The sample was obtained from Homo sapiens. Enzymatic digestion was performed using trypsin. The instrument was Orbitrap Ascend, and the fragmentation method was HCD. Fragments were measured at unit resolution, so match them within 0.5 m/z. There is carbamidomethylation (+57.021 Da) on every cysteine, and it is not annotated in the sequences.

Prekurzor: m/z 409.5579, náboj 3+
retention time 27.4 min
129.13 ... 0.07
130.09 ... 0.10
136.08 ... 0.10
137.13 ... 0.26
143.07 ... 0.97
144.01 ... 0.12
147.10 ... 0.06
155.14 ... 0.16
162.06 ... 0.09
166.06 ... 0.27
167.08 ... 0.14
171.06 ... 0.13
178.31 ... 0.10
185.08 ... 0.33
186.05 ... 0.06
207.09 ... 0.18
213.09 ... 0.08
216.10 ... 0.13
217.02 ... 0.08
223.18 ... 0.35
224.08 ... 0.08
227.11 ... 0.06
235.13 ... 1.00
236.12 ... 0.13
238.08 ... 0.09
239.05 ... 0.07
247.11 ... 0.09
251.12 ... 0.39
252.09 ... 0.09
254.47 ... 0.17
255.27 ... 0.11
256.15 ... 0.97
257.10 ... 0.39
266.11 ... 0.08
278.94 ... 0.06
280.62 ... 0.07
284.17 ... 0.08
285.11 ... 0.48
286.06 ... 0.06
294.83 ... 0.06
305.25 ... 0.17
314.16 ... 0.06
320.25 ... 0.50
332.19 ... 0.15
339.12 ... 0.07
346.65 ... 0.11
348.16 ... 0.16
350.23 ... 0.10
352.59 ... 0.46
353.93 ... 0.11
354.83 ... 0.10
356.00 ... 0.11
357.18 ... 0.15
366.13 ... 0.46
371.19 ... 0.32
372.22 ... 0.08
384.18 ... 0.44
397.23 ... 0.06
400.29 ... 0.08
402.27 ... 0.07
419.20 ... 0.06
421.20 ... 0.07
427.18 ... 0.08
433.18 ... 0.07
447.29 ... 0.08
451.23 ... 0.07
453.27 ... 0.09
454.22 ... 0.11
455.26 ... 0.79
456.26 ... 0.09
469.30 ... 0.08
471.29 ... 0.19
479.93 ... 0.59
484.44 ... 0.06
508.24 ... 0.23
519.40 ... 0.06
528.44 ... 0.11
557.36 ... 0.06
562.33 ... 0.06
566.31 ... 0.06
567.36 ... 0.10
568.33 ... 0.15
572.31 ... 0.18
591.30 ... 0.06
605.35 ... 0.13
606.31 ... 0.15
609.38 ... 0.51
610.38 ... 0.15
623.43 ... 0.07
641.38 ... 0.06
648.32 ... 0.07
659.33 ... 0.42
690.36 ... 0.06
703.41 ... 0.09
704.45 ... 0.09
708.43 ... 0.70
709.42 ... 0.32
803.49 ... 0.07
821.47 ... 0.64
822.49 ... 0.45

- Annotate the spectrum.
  {"y1": 155.14, "y2": 256.15, "y3": 357.18, "y4": 471.29, "y5": 572.31, "y6": 659.33, "b2": 285.11, "b2++": 143.07, "b3": 384.18, "b4": 455.26, "b5": 568.33, "y1-H2O": 137.13, "y4-H2O": 453.27, "y4-NH3": 454.22, "b3-H2O": 366.13, "b4 iso1": 456.26}

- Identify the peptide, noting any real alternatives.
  {"HFVALSTNTTK[+8.0142]": 0.99}

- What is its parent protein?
  Glucose-6-phosphate isomerase (GPI, P06744), residues 242 to 252.

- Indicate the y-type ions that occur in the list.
  y1, y2, y3, y4, y5 and y6.